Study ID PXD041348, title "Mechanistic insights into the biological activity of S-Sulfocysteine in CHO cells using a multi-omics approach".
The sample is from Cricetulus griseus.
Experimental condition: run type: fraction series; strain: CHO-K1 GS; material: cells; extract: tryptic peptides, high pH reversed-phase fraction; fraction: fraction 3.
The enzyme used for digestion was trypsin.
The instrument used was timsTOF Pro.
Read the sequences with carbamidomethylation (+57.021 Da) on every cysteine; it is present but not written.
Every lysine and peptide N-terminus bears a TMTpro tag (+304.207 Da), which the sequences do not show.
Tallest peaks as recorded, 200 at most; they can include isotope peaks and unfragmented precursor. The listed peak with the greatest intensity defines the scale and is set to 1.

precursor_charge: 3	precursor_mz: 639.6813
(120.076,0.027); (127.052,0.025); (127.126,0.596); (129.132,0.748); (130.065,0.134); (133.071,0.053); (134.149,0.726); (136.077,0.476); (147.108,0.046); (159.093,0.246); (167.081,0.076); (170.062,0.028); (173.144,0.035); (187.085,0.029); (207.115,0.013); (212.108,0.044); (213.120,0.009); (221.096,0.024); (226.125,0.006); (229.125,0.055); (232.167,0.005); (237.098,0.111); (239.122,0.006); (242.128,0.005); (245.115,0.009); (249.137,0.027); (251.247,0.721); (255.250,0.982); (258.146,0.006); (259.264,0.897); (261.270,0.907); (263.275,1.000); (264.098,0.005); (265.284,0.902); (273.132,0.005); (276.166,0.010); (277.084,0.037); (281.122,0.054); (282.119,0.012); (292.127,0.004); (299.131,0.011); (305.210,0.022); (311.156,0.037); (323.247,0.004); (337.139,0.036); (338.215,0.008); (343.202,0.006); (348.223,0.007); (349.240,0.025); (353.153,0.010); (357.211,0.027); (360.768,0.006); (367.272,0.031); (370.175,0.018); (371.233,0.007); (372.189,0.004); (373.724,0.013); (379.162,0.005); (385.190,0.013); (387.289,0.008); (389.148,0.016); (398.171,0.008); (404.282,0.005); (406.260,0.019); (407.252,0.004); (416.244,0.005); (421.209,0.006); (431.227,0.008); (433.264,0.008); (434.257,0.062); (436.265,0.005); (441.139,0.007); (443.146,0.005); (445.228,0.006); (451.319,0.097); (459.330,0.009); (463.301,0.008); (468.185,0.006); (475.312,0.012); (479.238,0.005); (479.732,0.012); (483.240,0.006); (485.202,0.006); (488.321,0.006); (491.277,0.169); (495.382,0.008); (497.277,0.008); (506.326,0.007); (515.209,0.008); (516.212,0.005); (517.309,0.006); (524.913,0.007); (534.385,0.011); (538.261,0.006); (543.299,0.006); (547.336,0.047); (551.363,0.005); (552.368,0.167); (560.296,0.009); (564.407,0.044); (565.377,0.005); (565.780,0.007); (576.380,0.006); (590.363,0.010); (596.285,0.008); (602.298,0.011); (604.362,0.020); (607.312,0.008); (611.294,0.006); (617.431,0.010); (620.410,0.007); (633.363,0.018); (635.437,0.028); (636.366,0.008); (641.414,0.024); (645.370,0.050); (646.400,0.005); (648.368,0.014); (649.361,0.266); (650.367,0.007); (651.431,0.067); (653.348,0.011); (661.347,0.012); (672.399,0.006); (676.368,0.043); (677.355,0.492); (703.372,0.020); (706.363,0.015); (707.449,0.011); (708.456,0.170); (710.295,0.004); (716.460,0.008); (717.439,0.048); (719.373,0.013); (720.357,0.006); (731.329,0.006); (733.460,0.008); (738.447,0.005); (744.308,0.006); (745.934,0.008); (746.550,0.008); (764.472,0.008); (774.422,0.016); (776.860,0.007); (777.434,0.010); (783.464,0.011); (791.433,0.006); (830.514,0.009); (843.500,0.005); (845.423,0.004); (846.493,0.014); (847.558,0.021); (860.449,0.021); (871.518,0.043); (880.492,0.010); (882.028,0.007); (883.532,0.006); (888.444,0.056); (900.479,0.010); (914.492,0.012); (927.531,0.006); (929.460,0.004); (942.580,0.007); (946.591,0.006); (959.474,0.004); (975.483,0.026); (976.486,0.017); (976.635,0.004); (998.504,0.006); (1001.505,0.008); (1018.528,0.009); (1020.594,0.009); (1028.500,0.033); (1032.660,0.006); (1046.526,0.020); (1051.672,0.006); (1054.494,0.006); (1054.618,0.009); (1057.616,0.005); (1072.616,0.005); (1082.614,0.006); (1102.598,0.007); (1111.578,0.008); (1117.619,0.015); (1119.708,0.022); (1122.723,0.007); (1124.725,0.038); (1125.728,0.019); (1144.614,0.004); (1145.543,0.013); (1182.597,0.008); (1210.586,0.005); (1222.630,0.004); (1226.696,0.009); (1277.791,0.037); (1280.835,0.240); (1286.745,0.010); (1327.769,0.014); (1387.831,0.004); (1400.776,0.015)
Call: EGWPNSAYGVTK
Confidence: high
Other candidates: none found
Chemical formula: C75[13C]14H135N17[15N]4O25 | Monoisotopic mass: 1916.0289 Da | Matched intensity: 36%
Fragment assignments: 451.319 = y1 +K; 552.368 = y2 +T; 651.431 = y3 +V; 708.456 = y4 +G; 871.518 = y5 +Y; 436.265 = y5(2+); 434.257 = b1 +E; 491.277 = b2 +G; 677.355 = b3 +W; 888.444 = b5 +PN; 975.483 = b6 +S; 1046.526 = b7 +A; 1028.500 = b7-18; 406.260 = a1; 649.361 = a3; 1018.528 = a7; 258.146 = int(GVT); 292.127 = int(AYG); 379.162 = int(SAYG); 421.209 = int(YGVT); 136.077 = Imm-Y; 159.093 = Imm-W; 127.126 = tag reporter; 129.132 = tag reporter; 134.149 = tag reporter; 650.367 = a3 isotope; 976.486 = b6 isotope